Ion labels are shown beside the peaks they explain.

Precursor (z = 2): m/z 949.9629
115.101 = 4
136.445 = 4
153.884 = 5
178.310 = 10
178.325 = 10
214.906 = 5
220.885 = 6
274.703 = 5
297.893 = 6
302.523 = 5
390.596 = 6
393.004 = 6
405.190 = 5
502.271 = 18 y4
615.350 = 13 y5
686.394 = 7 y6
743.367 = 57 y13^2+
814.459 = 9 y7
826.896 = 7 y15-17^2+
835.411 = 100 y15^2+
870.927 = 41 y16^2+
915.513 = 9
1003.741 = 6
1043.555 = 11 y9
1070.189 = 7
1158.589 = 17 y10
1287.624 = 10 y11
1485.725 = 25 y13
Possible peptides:
  SAAPSPTEDQTQAIAQQR	confident, 99%
Formula: C77H127N25O31
Precursor error: -0.9 ppm
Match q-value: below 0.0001
Measured neutral mass: 1897.911 Da
Specificity: one end was not made by the enzyme
Residues whose order the peaks leave open: S1-A2, P4-S5, P6-T7, Q10-T11, A15-R18

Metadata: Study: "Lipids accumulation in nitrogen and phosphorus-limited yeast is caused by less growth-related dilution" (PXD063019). The study's record names Yarrowia lipolytica and Rhodotorula toruloides. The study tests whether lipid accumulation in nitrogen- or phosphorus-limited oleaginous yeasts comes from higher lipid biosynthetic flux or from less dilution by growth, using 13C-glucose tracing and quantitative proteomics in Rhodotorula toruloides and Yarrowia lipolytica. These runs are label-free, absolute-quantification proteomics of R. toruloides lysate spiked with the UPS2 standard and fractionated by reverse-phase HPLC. The sample: strain: IFO0880; material: cells; method: label-free data-dependent acquisition, Orbitrap Fusion Lumos. Enzyme used for proteolysis: trypsin. Method used for fragmentation: HCD.